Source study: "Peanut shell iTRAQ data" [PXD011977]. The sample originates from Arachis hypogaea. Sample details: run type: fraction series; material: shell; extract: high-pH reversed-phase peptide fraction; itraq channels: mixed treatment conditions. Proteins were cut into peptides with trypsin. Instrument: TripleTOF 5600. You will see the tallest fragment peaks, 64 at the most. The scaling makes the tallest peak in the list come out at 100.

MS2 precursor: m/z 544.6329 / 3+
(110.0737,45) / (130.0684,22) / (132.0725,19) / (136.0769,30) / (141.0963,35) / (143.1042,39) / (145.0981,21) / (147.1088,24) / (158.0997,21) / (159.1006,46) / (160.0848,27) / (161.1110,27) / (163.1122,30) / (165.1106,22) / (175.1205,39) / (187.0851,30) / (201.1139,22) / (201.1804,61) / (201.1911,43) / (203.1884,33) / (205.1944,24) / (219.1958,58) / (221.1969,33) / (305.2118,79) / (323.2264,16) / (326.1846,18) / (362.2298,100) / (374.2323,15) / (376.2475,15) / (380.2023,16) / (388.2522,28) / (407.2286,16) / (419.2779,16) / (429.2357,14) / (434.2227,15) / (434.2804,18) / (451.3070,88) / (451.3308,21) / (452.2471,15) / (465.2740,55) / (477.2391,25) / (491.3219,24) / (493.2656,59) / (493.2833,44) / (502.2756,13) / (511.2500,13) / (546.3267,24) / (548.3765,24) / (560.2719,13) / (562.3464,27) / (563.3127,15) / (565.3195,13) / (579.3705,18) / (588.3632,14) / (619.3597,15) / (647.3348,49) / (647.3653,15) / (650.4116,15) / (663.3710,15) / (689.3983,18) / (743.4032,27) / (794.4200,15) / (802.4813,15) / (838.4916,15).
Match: [+304.2054]-GMPGFSTAQK[+304.2054] (98%)
Mods: an iTRAQ 8-plex tag on the N-terminus and an iTRAQ 8-plex tag on K10
Formula: C58[13C]14H118N18[15N]2O20S
Theoretical neutral mass: 1630.8962 Da
Matched intensity: 20%
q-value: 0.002
Order taken from the database: P3-F5, S6-T7, Q9-K10
Marked peaks:
(110.0737,45) [n/a] / (130.0684,22) [n/a] / (132.0725,19) [n/a] / (136.0769,30) [n/a] / (141.0963,35) [n/a] / (143.1042,39) [n/a] / (145.0981,21) [n/a] / (147.1088,24) [n/a] / (158.0997,21) [n/a] / (159.1006,46) [n/a] / (160.0848,27) [n/a] / (161.1110,27) [n/a] / (163.1122,30) [n/a] / (165.1106,22) [n/a] / (175.1205,39) [n/a] / (187.0851,30) [n/a] / (201.1139,22) [n/a] / (201.1804,61) [n/a] / (201.1911,43) [n/a] / (203.1884,33) [n/a] / (205.1944,24) [n/a] / (219.1958,58) [n/a] / (221.1969,33) [n/a] / (305.2118,79) [whole tag] / (323.2264,16) [n/a] / (326.1846,18) [n/a] / (362.2298,100) [b1] / (374.2323,15) [n/a] / (376.2475,15) [n/a] / (380.2023,16) [n/a] / (388.2522,28) [n/a] / (407.2286,16) [n/a] / (419.2779,16) [n/a] / (429.2357,14) [n/a] / (434.2227,15) [n/a] / (434.2804,18) [n/a] / (451.3070,88) [n/a] / (451.3308,21) [n/a] / (452.2471,15) [n/a] / (465.2740,55) [a2] / (477.2391,25) [n/a] / (491.3219,24) [n/a] / (493.2656,59) [n/a] / (493.2833,44) [b2] / (502.2756,13) [n/a] / (511.2500,13) [n/a] / (546.3267,24) [n/a] / (548.3765,24) [n/a] / (560.2719,13) [n/a] / (562.3464,27) [y2-NH3] / (563.3127,15) [n/a] / (565.3195,13) [n/a] / (579.3705,18) [y2] / (588.3632,14) [n/a] / (619.3597,15) [n/a] / (647.3348,49) [n/a] / (647.3653,15) [n/a] / (650.4116,15) [y3] / (663.3710,15) [n/a] / (689.3983,18) [n/a] / (743.4032,27) [n/a] / (794.4200,15) [b5] / (802.4813,15) [n/a] / (838.4916,15) [y5].